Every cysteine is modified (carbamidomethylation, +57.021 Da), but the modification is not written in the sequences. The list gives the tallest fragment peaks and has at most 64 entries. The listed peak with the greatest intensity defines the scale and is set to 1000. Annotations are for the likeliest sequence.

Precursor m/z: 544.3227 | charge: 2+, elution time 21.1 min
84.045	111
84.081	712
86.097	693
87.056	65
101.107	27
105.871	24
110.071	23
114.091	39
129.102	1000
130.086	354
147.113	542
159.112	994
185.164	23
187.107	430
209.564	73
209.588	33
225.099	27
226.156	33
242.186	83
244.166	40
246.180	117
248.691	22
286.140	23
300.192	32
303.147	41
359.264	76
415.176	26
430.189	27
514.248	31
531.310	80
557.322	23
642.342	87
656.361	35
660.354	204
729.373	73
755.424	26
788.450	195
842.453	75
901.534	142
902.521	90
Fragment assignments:
m/z 84.045: Imm-E-18
m/z 84.081: Imm-K-17
m/z 86.097: Imm-L/I
m/z 101.107: Imm-K
m/z 129.102: y_1-18
m/z 130.086: y_1-17
m/z 147.113: y_1
m/z 159.112: a_2
m/z 187.107: b_2
m/z 242.186: int. LK
m/z 246.180: y_2
m/z 286.140: int. GDI
m/z 300.192: b_3
m/z 359.264: y_3
m/z 430.189: int. KEGD
m/z 531.310: y_5
m/z 557.322: b_5
m/z 642.342: y_6-18
m/z 660.354: y_6
m/z 729.373: b_7
m/z 788.450: y_7
m/z 842.453: b_8
m/z 901.534: y_8
Proposed sequence: SVLKEGDIVK
Confidence in the match: 99%
Molecular formula: C48H86N12O16 | Precursor mass error: +2.2 ppm | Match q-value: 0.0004 | Observed mass: 1086.631 Da | Order not shown by the fragments: S1-V2, G6-D7

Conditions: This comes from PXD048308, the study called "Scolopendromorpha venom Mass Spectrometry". Whole venoms from individual scolopendromorph centipedes were digested with trypsin and analysed by LC-MS/MS to characterise venom protein composition. Each individual venom sample was injected in technical triplicate, with spiked E. coli protein standards for label-free quantification. Experimental condition: organism: Hemiscolopendra marginata; material: whole venom; extract: tryptic digest with spiked E. coli protein standards. The protease used was trypsin. Instrument used: Q Exactive HF.